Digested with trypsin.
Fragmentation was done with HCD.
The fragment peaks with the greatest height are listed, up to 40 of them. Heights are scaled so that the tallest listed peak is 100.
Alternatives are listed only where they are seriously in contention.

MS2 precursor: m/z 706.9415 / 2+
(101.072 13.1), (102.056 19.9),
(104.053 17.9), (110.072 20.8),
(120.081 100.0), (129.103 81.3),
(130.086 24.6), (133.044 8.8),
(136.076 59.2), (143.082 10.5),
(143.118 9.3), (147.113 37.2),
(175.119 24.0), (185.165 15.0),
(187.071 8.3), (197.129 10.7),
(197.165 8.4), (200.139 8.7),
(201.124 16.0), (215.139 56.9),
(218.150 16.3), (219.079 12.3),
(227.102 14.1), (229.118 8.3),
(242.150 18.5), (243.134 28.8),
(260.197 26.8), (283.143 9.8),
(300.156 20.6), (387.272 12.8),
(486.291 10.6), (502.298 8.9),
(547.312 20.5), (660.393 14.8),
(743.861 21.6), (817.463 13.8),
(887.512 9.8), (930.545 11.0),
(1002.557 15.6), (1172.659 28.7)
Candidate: KLQIITVIEDLK
Est. probability: 0.90
Competing matches: none in contention
Formula: C65H117N15O19 | Theoretical neutral mass: 1411.8650 Da | Mass error: +2.4 ppm | Matched intensity: 26% | Backbone bonds with an ion: 4 of 11 | Observed mass: 1411.868 Da
Ions assigned:
immonium Q 101.072
immonium E 102.056
y1-H2O 129.103
y1-NH3 130.086
y1 147.113
y2 260.197
y7 817.463
y8 930.545
Looks chimeric with: IEGLDNLITEVAK, 2+, precursor 707.89. Ions: y2 218.150, b2 243.134, b3 300.156, y5 547.312, y6 660.393, y11 1172.659